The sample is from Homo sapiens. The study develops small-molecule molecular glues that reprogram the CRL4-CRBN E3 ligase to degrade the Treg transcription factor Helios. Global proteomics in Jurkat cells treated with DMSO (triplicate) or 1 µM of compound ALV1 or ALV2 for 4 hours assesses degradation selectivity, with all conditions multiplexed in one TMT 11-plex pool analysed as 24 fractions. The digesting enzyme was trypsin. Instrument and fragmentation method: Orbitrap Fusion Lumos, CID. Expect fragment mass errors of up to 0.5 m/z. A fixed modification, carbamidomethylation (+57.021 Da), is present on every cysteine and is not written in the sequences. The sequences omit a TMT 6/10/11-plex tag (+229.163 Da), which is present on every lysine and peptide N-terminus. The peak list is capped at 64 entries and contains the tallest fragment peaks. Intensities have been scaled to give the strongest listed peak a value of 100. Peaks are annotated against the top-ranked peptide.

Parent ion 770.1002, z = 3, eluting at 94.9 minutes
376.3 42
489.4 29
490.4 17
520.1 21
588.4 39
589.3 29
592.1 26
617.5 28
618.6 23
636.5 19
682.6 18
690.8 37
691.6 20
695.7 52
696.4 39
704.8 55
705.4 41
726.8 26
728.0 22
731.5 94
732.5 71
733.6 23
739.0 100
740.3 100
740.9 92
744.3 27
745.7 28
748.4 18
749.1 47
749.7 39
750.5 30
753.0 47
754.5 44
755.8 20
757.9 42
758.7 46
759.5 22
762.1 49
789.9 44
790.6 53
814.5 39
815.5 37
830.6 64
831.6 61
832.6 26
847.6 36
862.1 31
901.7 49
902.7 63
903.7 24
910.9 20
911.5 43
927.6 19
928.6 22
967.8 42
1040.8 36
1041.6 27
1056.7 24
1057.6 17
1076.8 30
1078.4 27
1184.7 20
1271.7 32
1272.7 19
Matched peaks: y1+ at 376.3 | y2+ at 489.4 | y7++ at 520.1 | b3+ at 588.4 | y3+ at 617.5 | y10-H2O++ at 682.6 | b10++ at 704.8 | y4+ at 731.5 | b11++ at 740.3 | y11++ at 748.4 | b12++ at 789.9 | b5+ at 814.5 | y5+ at 830.6 | y6+ at 901.7 | b14++ at 910.9 | b6+ at 927.6
Peptide candidates:
1) TAWPELQQSHAVNQLK, 0.99
PTMs: only the fixed ones; Formula: C98[13C]8H168N26[15N]2O29; Calculated monoisotopic mass: 2307.2741 Da; Share of listed intensity explained: 28%; Cleavages seen: 10 of 15; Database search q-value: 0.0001; Protein match: Serologically defined colon cancer antigen 8 (SDCCAG8, Q86SQ7); Species: Homo sapiens; Observed mass: 2307.279 Da; Order not fixed by the main ion series: T1-W3, P4-E5, Q7-S9